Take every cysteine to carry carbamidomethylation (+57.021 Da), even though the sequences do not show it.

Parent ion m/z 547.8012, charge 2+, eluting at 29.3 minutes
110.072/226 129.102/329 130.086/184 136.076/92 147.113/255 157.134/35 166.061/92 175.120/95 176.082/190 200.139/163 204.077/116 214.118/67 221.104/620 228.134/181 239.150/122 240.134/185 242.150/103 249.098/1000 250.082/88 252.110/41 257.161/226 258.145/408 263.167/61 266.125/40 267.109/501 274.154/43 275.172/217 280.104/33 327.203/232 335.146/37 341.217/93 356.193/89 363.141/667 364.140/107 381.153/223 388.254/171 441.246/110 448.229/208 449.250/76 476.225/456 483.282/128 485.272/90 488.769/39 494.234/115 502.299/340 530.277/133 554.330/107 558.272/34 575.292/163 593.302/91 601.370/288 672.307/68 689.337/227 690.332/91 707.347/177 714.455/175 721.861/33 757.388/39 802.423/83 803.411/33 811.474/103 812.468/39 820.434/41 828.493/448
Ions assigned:
- 147.113: y1
- 275.172: y2
- 388.254: y3
- 502.299: y4
- 601.370: y5
- 714.455: y6
- 828.493: y7
- 483.282: y8^2
- 267.109: b2
- 381.153: b3
- 494.234: b4
- 593.302: b5
- 707.347: b6
- 820.434: b7
- 129.102: y1-H2O
- 130.086: y1-NH3
- 257.161: y2-H2O
- 258.145: y2-NH3
- 485.272: y4-NH3
- 811.474: y7-NH3
- 249.098: b2-H2O
- 363.141: b3-H2O
- 476.225: b4-H2O
- 575.292: b5-H2O
- 689.337: b6-H2O
- 690.332: b6-NH3
- 802.423: b7-H2O
- 803.411: b7-NH3
- 200.139: int NL-CO
- 214.118: int VN
- 228.134: int NL
- 242.150: int IQ
- 252.110: int HN
- 327.203: int NLV
- 356.193: int NIQ
- 441.246: int NLVN
- 110.072: H immonium
Assignment: EHNLVNIQK, 99%
Chemical formula: C47H79N15O15
Explained intensity: 75%
Cleavages seen: 8 of 8
Protein match: SAGA-associated factor 29 (SGF29, Q96ES7)
Location: 32-40

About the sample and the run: The material is from Homo sapiens. Frag. method: HCD.